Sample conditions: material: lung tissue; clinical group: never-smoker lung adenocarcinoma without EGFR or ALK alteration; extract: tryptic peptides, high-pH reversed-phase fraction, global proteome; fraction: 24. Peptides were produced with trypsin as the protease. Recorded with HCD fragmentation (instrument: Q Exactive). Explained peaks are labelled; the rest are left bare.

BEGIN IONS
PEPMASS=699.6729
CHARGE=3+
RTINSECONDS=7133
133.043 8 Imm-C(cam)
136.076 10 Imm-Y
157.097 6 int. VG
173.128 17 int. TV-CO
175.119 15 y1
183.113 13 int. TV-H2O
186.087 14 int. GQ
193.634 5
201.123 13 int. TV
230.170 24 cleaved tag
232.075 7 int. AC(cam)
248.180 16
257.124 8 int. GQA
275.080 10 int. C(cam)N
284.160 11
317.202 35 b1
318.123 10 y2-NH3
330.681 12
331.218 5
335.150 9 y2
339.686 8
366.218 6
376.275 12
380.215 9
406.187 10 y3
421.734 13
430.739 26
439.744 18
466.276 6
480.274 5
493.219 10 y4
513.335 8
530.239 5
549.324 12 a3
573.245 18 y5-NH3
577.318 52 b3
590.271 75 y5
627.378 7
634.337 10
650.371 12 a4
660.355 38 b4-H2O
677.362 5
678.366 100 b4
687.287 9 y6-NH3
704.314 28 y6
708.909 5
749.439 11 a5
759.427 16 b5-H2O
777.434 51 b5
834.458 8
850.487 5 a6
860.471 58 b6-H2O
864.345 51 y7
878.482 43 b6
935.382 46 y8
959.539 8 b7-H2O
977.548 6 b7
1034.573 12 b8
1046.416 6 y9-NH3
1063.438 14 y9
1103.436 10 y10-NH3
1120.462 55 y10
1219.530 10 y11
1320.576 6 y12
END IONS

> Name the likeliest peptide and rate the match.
{"(tmt)-SPYTVTVGQAC(cam)NPSAC(cam)R": "high, 99%"}